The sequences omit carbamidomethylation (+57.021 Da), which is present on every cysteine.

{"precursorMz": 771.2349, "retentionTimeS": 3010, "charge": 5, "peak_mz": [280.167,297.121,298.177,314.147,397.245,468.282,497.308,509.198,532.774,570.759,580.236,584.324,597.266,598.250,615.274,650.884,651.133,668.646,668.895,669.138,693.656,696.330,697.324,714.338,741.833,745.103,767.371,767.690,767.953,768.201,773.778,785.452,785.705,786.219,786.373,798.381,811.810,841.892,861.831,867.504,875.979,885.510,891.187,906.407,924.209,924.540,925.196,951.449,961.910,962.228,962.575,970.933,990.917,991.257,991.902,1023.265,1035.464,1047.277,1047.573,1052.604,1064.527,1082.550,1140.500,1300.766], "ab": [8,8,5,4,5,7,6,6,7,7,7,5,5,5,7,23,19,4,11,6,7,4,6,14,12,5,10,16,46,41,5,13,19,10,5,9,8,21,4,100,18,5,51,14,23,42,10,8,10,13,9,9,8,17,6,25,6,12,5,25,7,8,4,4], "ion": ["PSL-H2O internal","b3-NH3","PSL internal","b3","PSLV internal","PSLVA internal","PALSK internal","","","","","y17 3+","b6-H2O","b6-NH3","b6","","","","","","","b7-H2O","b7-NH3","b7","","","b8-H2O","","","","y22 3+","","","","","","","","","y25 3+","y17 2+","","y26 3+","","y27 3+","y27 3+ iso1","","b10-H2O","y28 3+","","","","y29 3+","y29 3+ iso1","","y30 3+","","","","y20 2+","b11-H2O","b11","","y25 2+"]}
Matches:
1. QGQETAVAPSLVAPALSKPKKPLGSSTAAPQRPIATQR | 90%
PTMs: none | Calculated monoisotopic mass: 3851.1381 Da | Share of listed intensity explained: 53% | Backbone bonds with an ion: 12 of 37 | Source protein: Microtubule-associated protein RP/EB family member 1 (Mapre1, Q61166) | Protein positions: 131-168 | Precursor neutral mass: 3851.138 Da | Stretches of unproven order: Q1-Q3, E4-A6, P14-L16, S17-K18, P19-K21, P22-R38

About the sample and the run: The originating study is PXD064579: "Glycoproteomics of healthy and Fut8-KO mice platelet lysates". The sample was obtained from Mus musculus. Experimental condition: material: platelet lysate; extract: HILIC glycopeptide enrichment of tryptic peptides. Peptides were produced with trypsin as the protease. Which instrument and fragmentation? Orbitrap Exploris 480 and HCD.